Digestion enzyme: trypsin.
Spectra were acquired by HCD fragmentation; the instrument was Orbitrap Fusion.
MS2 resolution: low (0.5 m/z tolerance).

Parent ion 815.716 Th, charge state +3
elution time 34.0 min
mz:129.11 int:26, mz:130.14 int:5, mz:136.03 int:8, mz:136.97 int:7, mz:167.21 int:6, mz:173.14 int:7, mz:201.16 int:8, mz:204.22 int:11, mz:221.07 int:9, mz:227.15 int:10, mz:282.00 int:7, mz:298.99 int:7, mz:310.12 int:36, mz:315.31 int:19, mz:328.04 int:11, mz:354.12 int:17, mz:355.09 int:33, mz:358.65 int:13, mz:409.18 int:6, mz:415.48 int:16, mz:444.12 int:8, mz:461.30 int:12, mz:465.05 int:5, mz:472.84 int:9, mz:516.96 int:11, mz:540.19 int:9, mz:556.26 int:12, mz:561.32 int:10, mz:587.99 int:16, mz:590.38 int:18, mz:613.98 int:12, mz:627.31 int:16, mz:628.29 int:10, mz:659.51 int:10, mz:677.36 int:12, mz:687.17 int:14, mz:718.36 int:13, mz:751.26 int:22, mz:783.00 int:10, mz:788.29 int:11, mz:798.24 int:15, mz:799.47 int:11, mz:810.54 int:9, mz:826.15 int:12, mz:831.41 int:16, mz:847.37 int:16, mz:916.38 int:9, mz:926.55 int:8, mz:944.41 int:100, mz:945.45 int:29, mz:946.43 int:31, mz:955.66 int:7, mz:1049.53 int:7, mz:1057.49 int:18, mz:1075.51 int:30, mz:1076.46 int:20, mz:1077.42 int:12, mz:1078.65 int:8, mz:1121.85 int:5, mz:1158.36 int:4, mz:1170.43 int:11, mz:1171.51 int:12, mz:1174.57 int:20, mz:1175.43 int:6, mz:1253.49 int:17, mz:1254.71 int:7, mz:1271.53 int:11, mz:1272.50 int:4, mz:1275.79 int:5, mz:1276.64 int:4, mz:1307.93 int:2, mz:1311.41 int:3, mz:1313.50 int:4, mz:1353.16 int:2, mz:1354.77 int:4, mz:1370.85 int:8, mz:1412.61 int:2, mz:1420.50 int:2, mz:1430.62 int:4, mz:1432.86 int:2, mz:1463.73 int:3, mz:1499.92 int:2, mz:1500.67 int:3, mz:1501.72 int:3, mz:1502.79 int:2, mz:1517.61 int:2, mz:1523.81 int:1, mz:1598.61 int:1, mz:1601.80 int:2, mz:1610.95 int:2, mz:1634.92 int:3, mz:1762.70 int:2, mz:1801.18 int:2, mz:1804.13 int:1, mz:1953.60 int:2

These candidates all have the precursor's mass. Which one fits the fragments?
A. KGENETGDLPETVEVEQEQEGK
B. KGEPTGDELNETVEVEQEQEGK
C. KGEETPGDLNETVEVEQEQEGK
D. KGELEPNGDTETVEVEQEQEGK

Selected: A, KGENETGDLPETVEVEQEQEGK.

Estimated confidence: very high, 99%
Annotation:
129.11  y1-H2O
167.21  y3^2+
204.22  y2
315.31  b3 or y3-H2O
358.65  b7^2+
461.30  y4
472.84  b9^2+
540.19  b5-H2O
587.99  y10^2+
590.38  y5
627.31  b12-H2O^2+
718.36  y6
751.26  y13^2+
831.41  b8
847.37  y7
944.41  b9
945.45  b9 M+1
946.43  y8
1075.51  y9
1076.46  y9 M+1
1170.43  b11
1174.57  y10
1175.43  y10 M+1
1253.49  b12-H2O
1271.53  b12
1272.50  b12 M+1
1275.79  y11
1276.64  y11 M+1